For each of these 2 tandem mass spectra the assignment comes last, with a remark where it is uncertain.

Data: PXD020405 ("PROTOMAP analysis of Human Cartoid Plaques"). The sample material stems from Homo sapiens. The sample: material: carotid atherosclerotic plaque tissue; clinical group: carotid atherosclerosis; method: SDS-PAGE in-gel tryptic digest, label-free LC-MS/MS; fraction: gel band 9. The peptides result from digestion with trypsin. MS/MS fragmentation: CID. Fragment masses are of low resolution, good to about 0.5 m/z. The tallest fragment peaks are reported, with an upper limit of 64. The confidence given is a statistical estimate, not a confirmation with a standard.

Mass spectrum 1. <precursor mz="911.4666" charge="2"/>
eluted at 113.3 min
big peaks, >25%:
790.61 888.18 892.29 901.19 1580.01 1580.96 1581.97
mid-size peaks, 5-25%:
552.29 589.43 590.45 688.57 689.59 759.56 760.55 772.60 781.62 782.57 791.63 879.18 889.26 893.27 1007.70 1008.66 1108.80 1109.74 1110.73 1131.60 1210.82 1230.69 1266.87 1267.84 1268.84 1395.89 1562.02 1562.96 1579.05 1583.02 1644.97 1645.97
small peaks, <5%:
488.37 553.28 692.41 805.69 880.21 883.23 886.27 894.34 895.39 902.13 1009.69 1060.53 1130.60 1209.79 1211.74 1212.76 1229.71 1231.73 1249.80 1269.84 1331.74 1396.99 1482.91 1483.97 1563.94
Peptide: no reliable match

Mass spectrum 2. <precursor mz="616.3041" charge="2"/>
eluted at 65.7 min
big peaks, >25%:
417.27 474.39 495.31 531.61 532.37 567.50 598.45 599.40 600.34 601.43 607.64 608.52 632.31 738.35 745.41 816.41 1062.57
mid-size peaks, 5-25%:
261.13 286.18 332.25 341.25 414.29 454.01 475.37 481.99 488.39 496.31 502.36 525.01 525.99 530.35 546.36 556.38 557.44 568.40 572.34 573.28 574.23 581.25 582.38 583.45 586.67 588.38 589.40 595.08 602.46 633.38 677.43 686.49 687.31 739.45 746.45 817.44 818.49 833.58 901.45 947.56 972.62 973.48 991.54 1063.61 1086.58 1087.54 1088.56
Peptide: no peptide assigned